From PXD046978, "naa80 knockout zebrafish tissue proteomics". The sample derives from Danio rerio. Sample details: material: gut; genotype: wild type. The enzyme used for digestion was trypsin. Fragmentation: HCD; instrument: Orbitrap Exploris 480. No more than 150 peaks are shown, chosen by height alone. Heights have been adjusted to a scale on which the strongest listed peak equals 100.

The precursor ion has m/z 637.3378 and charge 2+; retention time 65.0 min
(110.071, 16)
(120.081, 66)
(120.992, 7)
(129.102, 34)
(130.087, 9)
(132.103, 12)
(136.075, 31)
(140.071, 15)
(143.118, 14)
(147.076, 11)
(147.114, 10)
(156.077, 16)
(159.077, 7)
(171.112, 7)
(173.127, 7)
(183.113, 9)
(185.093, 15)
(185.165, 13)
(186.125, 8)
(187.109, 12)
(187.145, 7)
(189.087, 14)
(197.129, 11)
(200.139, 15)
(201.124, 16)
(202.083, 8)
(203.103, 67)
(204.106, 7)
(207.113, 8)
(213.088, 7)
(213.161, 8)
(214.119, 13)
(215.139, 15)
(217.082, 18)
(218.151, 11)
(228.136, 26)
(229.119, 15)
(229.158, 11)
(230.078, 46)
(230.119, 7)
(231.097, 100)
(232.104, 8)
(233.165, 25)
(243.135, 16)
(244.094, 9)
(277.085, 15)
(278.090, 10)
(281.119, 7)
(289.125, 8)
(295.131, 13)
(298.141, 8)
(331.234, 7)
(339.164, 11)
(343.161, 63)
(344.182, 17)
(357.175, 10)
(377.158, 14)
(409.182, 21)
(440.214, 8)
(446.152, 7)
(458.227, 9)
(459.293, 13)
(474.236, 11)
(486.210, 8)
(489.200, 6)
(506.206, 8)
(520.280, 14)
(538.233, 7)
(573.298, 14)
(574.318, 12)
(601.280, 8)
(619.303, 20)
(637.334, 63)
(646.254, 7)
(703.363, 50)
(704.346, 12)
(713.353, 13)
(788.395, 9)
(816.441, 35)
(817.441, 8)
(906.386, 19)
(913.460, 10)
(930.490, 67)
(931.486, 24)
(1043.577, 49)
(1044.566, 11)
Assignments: 129.102: y1-H2O, 130.087: y1-NH3, 147.114: y1, 200.139: y2-H2O, 201.124: y2-NH3, 203.103: a2, 204.106: a2 13C, 213.088: b2-H2O, 218.151: y2, 231.097: b2, 331.234: y3, 339.164: internal EIN-H2O, 344.182: b3, 357.175: internal EIN, 440.214: b4-H2O, 458.227: b4, 459.293: y4, 574.318: y5, 637.334: precursor++, 703.363: y6, 816.441: y7, 817.441: y7 13C, 913.460: y8-NH3, 930.490: y8, 931.486: y8 13C, 1043.577: y9
Likeliest peptide: TEINIEDQIAK (prob. 99%)
PTMs: none
Chemical formula: C54H92N14O21
Cleavages seen: 9 of 10
Measured neutral mass: 1272.661 Da
Cleavage: one end was not made by the enzyme